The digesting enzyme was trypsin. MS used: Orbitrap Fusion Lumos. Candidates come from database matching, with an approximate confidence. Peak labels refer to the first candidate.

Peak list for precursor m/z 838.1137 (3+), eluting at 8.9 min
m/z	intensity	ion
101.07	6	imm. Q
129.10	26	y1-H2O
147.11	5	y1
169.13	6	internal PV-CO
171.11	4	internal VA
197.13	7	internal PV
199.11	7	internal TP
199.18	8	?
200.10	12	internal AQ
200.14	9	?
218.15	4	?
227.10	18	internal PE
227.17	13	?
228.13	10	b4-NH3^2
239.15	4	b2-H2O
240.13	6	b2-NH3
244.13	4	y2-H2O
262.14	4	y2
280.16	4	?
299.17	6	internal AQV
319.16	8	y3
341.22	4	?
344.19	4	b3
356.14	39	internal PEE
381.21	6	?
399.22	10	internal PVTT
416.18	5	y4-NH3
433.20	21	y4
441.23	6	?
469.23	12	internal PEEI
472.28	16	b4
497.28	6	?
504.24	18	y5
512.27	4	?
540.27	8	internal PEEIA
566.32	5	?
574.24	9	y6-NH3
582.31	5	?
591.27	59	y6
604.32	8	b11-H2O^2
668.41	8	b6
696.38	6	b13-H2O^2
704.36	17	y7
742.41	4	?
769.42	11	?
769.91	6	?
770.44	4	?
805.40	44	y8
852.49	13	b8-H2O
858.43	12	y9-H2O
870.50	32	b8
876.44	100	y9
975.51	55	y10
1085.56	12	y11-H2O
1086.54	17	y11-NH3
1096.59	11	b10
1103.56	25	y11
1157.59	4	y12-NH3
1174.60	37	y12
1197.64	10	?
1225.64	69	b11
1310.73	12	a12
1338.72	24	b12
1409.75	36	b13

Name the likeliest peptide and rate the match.
* KQSKPVTTPEEIAQVATISANGDK [99%]

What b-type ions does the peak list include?
b3, b4, b6, b8, b10, b11, b12 and b13.